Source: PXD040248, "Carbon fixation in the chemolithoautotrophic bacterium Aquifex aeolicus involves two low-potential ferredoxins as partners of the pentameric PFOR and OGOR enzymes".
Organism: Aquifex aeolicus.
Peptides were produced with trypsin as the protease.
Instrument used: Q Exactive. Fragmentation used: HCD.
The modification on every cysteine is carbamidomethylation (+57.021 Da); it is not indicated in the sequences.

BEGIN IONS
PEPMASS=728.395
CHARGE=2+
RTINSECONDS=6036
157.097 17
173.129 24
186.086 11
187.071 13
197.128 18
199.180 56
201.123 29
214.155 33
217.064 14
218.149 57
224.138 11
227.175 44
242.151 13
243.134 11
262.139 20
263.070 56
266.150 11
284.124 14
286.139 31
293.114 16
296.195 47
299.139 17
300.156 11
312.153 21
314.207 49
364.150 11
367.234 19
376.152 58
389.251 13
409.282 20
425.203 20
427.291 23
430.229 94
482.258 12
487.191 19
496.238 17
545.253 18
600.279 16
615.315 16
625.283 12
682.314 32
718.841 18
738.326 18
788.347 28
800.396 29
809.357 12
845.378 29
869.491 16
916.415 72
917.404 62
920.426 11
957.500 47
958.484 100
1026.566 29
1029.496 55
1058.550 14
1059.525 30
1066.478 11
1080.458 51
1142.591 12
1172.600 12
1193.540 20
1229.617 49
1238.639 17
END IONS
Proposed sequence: LLSILAYHDPDAK - 0.99
Modified residues: none
Molecular formula: C67H106N16O20
Matched intensity: 44%
Backbone bonds with an ion: 9 of 12
Source protein: Cytochrome oxidase d subunit I (cydA, O67370)
Residues: 280-292
Taxon: Aquifex aeolicus
Neutral mass: 1454.775 Da
Order not fixed by the main ion series: P10-D11, A12-K13
Assignments:
  187.07 internal DA
  199.18 a_2
  201.12 y_2-NH3
  218.15 y_2
  227.18 b_2
  284.12 internal PDA
  296.20 b_3-H2O
  314.21 b_3
  409.28 b_4-H2O
  427.29 b_4
  430.23 y_4
  487.19 internal AYHD
  545.25 y_5
  615.32 y_11++
  682.31 y_6
  845.38 y_7
  916.42 y_8
  1026.57 b_9
  1029.50 y_9
  1142.59 y_10
  1229.62 y_11
  1238.64 b_11